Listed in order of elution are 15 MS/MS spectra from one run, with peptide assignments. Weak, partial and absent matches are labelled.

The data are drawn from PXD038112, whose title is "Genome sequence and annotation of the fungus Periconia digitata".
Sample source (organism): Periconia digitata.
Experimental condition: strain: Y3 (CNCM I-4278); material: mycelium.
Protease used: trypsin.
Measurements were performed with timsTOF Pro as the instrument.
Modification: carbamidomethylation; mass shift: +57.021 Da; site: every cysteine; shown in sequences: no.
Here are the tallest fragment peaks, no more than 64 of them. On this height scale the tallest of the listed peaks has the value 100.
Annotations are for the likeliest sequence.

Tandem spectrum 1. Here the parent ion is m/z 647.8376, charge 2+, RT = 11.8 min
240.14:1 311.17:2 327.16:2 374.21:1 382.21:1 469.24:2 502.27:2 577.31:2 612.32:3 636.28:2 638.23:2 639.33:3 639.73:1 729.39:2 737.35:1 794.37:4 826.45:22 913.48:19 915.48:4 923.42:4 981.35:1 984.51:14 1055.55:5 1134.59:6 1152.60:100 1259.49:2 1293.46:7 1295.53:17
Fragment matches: 374.21 is y3 +QAR; 502.27 is y4 +Q; 729.39 is y6 +NL; 826.45 is y7 +P; 913.48 is y8 +S; 984.51 is y9 +A; 1055.55 is y10 +A; 1152.60 is y11 +P; 612.32 is y12²⁺ +A; 311.17 is b4; 382.21 is b5 +A; 469.24 is b6 +S; 1134.59 is y11-H2O; 639.33 is precursor-NH3²⁺; 327.16 is internal PAAS
Suggested sequence: AAPAASPNLQQAR [almost certain]

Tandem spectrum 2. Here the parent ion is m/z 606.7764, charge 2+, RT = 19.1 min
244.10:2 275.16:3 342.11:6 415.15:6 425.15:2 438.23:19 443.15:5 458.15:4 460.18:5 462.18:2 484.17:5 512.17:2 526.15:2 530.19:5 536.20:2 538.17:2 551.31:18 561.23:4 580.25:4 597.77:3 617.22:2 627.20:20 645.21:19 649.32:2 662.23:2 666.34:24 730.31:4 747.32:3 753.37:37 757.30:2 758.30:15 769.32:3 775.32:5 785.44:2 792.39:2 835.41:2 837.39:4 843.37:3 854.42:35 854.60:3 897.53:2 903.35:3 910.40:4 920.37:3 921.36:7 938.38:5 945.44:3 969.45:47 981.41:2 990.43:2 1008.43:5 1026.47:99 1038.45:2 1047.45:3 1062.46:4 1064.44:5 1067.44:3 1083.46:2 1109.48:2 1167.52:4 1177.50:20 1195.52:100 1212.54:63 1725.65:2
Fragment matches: 438.23 is y3 +YQK; 551.31 is y4 +I; 666.34 is y5 +D; 753.37 is y6 +S; 854.42 is y7 +T; 969.45 is y8 +N[Deamidated]; 1026.47 is y9 +G; 244.10 is b2 +WG; 460.18 is b4 +N[Deamidated]T; 662.23 is b6 +SD; 775.32 is b7 +I; 938.38 is b8 +Y; 649.32 is y5-NH3; 837.39 is y7-NH3; 342.11 is b3-NH3; 443.15 is b4-NH3; 530.19 is b5-NH3; 645.21 is b6-NH3; 757.30 is b7-H2O; 758.30 is b7-NH3; 920.37 is b8-H2O; 921.36 is b8-NH3; 747.32 is a7; 597.77 is precursor-H2O²⁺; 1212.54 is precursor
Suggested sequence: WGN[Deamidated]TSDIYQK [almost certain]

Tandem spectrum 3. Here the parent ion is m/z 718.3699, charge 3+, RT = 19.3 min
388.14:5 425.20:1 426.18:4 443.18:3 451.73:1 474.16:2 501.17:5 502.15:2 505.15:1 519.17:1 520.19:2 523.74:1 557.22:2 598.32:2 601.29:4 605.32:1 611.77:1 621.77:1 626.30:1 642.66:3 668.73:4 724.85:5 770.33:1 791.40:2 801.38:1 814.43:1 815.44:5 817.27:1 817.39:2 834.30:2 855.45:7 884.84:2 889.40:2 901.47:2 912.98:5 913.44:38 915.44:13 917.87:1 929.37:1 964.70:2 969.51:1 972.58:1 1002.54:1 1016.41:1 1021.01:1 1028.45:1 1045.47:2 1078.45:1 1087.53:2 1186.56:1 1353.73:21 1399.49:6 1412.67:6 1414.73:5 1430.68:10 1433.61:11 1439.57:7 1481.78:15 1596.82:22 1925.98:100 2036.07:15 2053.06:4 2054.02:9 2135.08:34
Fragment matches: 1353.73 is y14; 1481.78 is y15 +Q; 1596.82 is y16 +D; 855.45 is y17²⁺ +L; 912.98 is y18²⁺ +D; 1925.98 is y19 +T; 642.66 is y19³⁺; 2054.02 is y20 +Q; 2036.07 is y20-H2O
Suggested sequence: VQTDLDQPASASARPEGVIAK [more likely than not]

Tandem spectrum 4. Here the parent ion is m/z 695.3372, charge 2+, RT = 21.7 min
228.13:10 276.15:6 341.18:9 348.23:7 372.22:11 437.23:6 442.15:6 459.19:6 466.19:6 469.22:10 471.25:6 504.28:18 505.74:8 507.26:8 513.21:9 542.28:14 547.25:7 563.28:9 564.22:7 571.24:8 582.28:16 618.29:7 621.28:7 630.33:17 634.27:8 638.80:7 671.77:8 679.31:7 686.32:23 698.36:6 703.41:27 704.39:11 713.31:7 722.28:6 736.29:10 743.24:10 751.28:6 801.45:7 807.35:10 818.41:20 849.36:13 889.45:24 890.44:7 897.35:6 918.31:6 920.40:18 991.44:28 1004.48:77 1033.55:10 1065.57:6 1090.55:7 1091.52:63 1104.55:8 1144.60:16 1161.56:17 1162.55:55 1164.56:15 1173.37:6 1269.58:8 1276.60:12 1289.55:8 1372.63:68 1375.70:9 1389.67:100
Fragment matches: 276.15 is y2 +EK; 703.41 is y6; 818.41 is y7 +N[Deamidated]; 889.45 is y8 +A; 1004.48 is y9 +D; 1091.52 is y10 +S; 1162.55 is y11 +A; 1276.60 is y12 +N; 638.80 is y12²⁺; 1389.67 is precursor
Suggested sequence: LNASDAN[Deamidated]SLNIEK [highly likely]

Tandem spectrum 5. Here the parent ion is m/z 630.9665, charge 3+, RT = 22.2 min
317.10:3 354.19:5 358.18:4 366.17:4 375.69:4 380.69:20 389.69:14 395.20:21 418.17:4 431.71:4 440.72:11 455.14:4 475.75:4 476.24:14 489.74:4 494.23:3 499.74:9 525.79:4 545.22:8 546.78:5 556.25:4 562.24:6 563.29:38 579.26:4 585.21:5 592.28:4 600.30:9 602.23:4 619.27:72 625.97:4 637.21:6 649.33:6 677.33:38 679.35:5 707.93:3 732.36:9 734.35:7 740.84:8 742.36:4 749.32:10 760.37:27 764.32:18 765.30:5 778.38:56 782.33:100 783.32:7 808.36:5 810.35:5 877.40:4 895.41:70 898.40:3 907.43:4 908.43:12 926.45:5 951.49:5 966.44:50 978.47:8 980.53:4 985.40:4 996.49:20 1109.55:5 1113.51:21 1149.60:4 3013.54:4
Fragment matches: 562.24 is y5; 619.27 is y6 +G; 782.33 is y7 +Y; 895.41 is y8 +I; 966.44 is y9 +A; 1113.51 is y10 +F; 395.20 is b4; 563.29 is b6 +PA; 677.33 is b7 +N; 778.38 is b8 +T; 389.69 is b8²⁺; 996.49 is b10 +FA; 1109.55 is b11 +I; 545.22 is y5-NH3; 602.23 is y6-NH3; 764.32 is y7-H2O; 765.30 is y7-NH3; 877.40 is y8-H2O; 760.37 is b8-H2O; 380.69 is b8-H2O²⁺; 907.43 is b9-H2O; 908.43 is b9-NH3; 978.47 is b10-H2O; 489.74 is b10-H2O²⁺; 546.78 is b11-NH3²⁺; 742.36 is b15-NH3²⁺; 649.33 is a7
Suggested sequence: HASVPANTFAIYGNGEDK [almost certain]

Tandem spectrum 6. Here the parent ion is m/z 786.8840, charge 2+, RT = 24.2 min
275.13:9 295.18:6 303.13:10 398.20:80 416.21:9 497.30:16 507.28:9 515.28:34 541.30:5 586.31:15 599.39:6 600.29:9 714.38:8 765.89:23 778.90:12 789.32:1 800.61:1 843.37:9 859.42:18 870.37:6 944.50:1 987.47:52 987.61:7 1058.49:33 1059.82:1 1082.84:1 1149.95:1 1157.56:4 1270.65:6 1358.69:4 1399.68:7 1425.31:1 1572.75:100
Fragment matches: 859.42 is y7; 987.47 is y9 +GA; 1058.49 is y10 +A; 1157.56 is y11 +V; 1270.65 is y12 +L; 303.13 is b3 +[Carbamyl]-TAS; 416.21 is b4 +L; 515.28 is b5 +V; 586.31 is b6 +A; 714.38 is b8 +GA; 398.20 is b4-H2O; 275.13 is a3
Suggested sequence: [Carbamyl]-TASLVAGAQDQGHFK [about even]

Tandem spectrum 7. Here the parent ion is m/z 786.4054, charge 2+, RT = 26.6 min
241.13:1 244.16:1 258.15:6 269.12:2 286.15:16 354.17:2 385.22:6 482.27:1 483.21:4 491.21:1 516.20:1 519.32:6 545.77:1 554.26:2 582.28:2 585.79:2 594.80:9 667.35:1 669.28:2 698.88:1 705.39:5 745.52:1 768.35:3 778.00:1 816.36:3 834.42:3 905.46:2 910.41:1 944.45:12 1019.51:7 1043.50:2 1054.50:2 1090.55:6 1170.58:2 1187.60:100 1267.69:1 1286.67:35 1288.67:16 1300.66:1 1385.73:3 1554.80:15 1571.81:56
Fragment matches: 244.16 is y2 +PK; 519.32 is y4 +FK; 705.39 is y6 +AD; 834.42 is y7 +E; 905.46 is y8 +A; 1019.51 is y9 +N; 1090.55 is y10 +A; 545.77 is y10²⁺; 1187.60 is y11 +P; 1286.67 is y12 +V; 1385.73 is y13 +V; 286.15 is b2 +WV; 385.22 is b3 +V; 482.27 is b4 +P; 667.35 is b6 +AN; 1170.58 is y11-NH3; 585.79 is y11-NH3²⁺; 258.15 is a2; 1571.81 is precursor; 354.17 is internal PANA; 483.21 is internal PANAE
Suggested sequence: WVVPANAEADFKPK [almost certain]

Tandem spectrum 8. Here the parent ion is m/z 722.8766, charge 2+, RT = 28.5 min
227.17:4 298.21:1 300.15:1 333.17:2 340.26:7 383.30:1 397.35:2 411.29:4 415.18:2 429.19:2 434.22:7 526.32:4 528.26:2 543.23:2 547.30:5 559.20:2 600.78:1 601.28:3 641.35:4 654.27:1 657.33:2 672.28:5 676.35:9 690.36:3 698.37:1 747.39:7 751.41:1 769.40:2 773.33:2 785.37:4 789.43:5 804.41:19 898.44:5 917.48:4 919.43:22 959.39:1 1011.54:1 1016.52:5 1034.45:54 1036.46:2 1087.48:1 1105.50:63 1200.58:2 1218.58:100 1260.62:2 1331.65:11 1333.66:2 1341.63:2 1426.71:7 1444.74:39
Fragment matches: 333.17 is y3 +ADK; 434.22 is y4 +T; 547.30 is y5 +I; 676.35 is y6 +E; 747.39 is y7 +A; 804.41 is y8 +G; 919.43 is y9 +D; 1034.45 is y10 +D; 1105.50 is y11 +A; 1218.58 is y12 +L; 1331.65 is y13 +I; 227.17 is b2 +LI; 340.26 is b3 +L; 411.29 is b4 +A; 526.32 is b5 +D; 641.35 is b6 +D; 698.37 is b7 +G; 769.40 is b8 +A; 898.44 is b9 +E; 1087.48 is y11-H2O; 1200.58 is y12-H2O; 600.78 is y12-H2O²⁺; 601.28 is y12-NH3²⁺; 657.33 is y13-H2O²⁺; 383.30 is a4; 1444.74 is precursor; 298.21 is internal ILA; 300.15 is internal LAD; 415.18 is internal LADD
Suggested sequence: LILADDGAEITADK [almost certain]

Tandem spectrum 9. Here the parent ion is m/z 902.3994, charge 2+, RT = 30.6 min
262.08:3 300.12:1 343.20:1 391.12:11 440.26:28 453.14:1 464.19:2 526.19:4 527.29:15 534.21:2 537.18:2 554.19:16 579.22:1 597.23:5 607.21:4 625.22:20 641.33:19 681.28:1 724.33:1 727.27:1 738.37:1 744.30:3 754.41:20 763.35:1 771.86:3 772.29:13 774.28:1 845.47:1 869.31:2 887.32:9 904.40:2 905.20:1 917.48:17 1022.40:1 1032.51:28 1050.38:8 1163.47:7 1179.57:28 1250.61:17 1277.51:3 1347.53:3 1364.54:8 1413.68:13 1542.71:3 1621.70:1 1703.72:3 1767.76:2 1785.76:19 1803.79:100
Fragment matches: 343.20 is y3 +PAR; 440.26 is y4 +P; 527.29 is y5 +S; 641.33 is y6 +N; 754.41 is y7 +L; 917.48 is y8 +Y; 1032.51 is y9 +D; 1179.57 is y10 +F; 1250.61 is y11 +A; 1413.68 is y12 +Y; 1542.71 is y13 +E; 771.86 is y13²⁺; 262.08 is b2 +TC; 391.12 is b3 +E; 554.19 is b4 +Y; 625.22 is b5 +A; 772.29 is b6 +F; 887.32 is b7 +D; 1050.38 is b8 +Y; 1163.47 is b9 +L; 1277.51 is b10 +N; 1364.54 is b11 +S; 763.35 is y13-NH3²⁺; 607.21 is b5-H2O; 869.31 is b7-H2O; 1347.53 is b11-NH3; 526.19 is a4; 597.23 is a5; 744.30 is a6; 1803.79 is precursor; 453.14 is internal CEY
Suggested sequence: TCEYAFDYLNSPPAR [almost certain]

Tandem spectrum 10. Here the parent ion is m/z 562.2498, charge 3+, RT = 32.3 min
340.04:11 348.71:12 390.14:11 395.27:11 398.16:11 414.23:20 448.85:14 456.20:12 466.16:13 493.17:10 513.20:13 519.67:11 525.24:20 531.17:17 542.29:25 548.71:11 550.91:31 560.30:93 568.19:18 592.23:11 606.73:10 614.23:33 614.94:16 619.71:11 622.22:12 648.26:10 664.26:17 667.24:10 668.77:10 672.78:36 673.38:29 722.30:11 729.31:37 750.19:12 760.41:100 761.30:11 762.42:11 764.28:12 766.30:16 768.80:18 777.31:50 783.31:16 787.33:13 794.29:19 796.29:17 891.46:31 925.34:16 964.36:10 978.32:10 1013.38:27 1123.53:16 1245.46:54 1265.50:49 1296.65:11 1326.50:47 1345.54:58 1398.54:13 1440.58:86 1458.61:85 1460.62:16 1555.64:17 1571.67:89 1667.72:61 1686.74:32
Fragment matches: 560.30 is y5; 673.38 is y6 +L; 760.41 is y7 +S; 891.46 is y8 +M; 1245.46 is y11 +D[Cation:Fe]GE; 672.78 is y12²⁺ +V; 448.85 is y12³⁺; 729.31 is y13²⁺ +L; 1571.67 is y14 +N; 794.29 is b7; 925.34 is b8 +M; 542.29 is y5-H2O; 614.23 is y11-H2O²⁺; 1326.50 is y12-H2O; 664.26 is y12-NH3²⁺; 1440.58 is y13-NH3; 777.31 is y14-H2O²⁺
Suggested sequence: LNLVDGEMSLEQGVK with an iron(III) ion in place of three protons (+52.911 Da); the site is not settled [highly likely]

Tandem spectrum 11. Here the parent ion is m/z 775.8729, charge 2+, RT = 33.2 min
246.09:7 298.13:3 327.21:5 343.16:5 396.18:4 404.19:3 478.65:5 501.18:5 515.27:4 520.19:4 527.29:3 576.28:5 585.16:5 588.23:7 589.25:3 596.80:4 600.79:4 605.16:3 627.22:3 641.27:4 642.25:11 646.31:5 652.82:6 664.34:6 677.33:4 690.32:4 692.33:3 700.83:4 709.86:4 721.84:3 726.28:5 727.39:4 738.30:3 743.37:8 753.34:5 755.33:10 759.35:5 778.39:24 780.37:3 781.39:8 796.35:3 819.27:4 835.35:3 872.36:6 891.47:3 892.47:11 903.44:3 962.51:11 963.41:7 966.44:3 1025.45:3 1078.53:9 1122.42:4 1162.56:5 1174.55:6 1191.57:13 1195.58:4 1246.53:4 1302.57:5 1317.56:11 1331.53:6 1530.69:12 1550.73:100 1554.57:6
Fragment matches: 664.34 is y5; 778.39 is y6 +N; 891.47 is y7 +I; 962.51 is y8 +A; 1191.57 is y10 +ND; 709.86 is y12²⁺ +NL; 246.09 is b2 +MN; 1174.55 is y10-NH3; 641.27 is b6-H2O; 642.25 is b6-NH3; 755.33 is b7-NH3; 892.47 is y7 iso1
Suggested sequence: MNLNDAINNDFIR picked at isotope +1 [almost certain]

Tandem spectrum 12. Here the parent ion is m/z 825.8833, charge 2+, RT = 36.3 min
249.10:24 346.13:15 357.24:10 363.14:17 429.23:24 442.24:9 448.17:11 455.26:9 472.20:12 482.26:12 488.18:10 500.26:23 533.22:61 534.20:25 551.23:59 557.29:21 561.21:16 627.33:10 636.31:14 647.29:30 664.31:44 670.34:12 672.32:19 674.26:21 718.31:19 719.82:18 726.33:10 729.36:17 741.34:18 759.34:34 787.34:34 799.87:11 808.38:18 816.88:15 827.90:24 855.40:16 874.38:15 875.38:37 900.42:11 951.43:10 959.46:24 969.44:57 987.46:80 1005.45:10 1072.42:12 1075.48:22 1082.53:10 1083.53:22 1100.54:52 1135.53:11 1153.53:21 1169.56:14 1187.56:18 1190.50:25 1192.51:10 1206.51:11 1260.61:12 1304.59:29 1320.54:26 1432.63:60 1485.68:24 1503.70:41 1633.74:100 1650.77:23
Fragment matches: 249.10 is y2 +TE; 363.14 is y3 +N; 551.23 is y5 +ST; 664.31 is y6 +L; 429.23 is b4; 500.26 is b5 +A; 557.29 is b6 +G; 672.32 is b7 +D; 759.34 is b8 +S; 874.38 is b9 +D; 987.46 is b10 +I; 1100.54 is b11 +L; 1187.56 is b12 +S; 1503.70 is b15 +TNT; 346.13 is y3-NH3; 533.22 is y5-H2O; 534.20 is y5-NH3; 647.29 is y6-NH3; 875.38 is y8-NH3; 1320.54 is y13-NH3; 1432.63 is y14-H2O; 482.26 is b5-H2O; 741.34 is b8-H2O; 969.44 is b10-H2O; 1082.53 is b11-H2O; 1169.56 is b12-H2O; 1485.68 is b15-H2O; 959.46 is a10; 816.88 is precursor-H2O²⁺; 1650.77 is precursor
Suggested sequence: SILDAGDSDILSTNTE [almost certain]

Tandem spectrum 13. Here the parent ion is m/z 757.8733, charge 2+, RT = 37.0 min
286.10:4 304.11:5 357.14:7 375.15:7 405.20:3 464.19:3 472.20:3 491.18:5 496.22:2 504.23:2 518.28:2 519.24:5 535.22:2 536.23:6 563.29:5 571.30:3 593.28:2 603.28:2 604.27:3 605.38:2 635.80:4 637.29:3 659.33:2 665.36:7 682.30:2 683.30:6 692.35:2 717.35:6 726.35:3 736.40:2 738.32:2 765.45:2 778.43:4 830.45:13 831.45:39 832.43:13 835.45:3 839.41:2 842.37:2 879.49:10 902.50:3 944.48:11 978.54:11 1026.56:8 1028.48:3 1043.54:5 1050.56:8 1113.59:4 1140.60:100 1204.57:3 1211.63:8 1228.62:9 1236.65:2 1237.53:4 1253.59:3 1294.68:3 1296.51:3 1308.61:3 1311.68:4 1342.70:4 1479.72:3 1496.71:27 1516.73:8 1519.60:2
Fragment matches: 491.18 is y4; 604.27 is y5 +L; 717.35 is y6 +L; 944.48 is y8 +IN; 1043.54 is y9 +V; 1140.60 is y10 +P; 1211.63 is y11 +A; 304.11 is b3 +SDT; 375.15 is b4 +A; 472.20 is b5 +P; 1294.68 is y12-H2O; 286.10 is b3-H2O; 357.14 is b4-H2O
Suggested sequence: SDTAPVINLLDHGY [almost certain]

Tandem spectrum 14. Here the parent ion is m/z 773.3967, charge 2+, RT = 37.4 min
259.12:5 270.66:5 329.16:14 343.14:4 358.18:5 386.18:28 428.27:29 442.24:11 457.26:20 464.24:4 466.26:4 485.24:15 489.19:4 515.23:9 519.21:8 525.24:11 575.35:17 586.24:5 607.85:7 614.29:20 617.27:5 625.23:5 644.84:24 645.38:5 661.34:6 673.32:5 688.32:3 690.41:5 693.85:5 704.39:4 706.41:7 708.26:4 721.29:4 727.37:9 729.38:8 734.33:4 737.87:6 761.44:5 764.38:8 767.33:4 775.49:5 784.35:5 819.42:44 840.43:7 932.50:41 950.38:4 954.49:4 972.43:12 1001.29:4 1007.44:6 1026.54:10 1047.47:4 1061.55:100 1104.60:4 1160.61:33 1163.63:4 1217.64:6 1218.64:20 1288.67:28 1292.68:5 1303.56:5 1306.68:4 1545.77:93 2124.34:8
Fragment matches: 575.35 is y5; 704.39 is y6 +E; 819.42 is y7 +D; 932.50 is y8 +I; 1061.55 is y9 +E; 1160.61 is y10 +V; 1217.64 is y11 +G; 1288.67 is y12 +A; 644.84 is y12²⁺; 737.87 is y13²⁺ +W; 329.16 is b3 +AWA; 386.18 is b4 +G; 485.24 is b5 +V; 614.29 is b6 +E; 727.37 is b7 +I; 358.18 is a4; 457.26 is a5; 764.38 is precursor-H2O²⁺; 489.19 is internal DEFP
Suggested sequence: AWAGVEIDEFPALK [almost certain]

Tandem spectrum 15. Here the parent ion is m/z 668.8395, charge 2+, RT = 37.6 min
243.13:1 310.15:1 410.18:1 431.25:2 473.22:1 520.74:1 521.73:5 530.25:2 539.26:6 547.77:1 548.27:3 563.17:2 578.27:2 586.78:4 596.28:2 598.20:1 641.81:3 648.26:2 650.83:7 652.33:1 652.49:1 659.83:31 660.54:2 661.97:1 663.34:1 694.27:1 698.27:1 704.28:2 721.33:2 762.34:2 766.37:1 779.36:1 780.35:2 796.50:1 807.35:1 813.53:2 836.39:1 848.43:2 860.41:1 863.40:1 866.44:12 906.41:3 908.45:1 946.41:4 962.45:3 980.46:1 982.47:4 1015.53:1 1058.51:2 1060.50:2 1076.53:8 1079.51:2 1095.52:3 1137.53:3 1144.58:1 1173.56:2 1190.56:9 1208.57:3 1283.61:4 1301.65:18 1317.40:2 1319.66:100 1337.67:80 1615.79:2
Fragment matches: 813.53 is y8; 547.77 is y10²⁺ +LD[Cation:Fe]; 243.13 is b2 +EI; 694.27 is b6; 807.35 is b7 +L; 906.41 is b8 +V; 1190.56 is b11 +GNL; 796.50 is y8-NH3; 1076.53 is y10-H2O; 539.26 is y10-NH3²⁺; 563.17 is b5-H2O; 659.83 is precursor-H2O²⁺
Suggested sequence: EILDGLLVGNLK + an iron(III) ion in place of three protons (+52.911 Da) (site open) [about even]